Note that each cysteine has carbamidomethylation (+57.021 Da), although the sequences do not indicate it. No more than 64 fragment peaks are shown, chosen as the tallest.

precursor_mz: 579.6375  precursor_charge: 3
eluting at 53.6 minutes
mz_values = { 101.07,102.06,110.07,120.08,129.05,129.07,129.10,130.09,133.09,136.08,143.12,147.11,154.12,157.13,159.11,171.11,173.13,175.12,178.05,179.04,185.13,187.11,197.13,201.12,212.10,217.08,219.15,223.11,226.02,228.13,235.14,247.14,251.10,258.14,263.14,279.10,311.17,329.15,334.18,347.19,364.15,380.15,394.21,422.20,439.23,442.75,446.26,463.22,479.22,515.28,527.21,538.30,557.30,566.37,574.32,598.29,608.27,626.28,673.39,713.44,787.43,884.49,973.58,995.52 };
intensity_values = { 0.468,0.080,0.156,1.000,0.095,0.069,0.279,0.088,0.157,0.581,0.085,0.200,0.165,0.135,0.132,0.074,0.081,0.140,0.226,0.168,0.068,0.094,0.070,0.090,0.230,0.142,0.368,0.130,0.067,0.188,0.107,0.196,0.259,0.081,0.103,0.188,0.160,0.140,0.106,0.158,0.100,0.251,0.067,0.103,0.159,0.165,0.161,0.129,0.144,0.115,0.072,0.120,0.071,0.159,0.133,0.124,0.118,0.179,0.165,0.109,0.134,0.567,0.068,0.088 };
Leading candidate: VFTDYVQPNVQVAEK (prob. 99%)
Precursor mass error: +7.2 ppm; Intensity explained: 73%
Assignments: 120.08 = Imm-F; 136.08 = Imm-Y; 884.49 = y8; 101.07 = Imm-Q; 219.15 = a2; 129.10 = y1-H2O; 251.10 = int. DY-CO; 380.15 = int. TDY; 212.10 = int. PN; 147.11 = y1; 247.14 = b2; 279.10 = int. DY; 228.13 = int. VQ; 626.28 = b5; 442.75 = y8²⁺; 673.39 = y6; 446.26 = y4; 311.17 = int. PNV; 439.23 = int. VQPN; 347.19 = y3; 479.22 = int. TDYV; 217.08 = int. TD; 787.43 = y7; 574.32 = y5; 463.22 = b4; 598.29 = a5; 538.30 = int. PNVQV; 608.27 = b5-H2O; 235.14 = int. YV-CO; 263.14 = int. YV; 364.15 = int. FTD; 130.09 = y1-NH3; 995.52 = y9-NH3; 143.12 = int. VA-CO; 258.14 = y2-H2O; 102.06 = Imm-E; 171.11 = int. VA; 527.21 = int. FTDY; 557.30 = y5-NH3

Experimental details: Cleavage enzyme: trypsin. How were the spectra acquired? On Q Exactive, using HCD.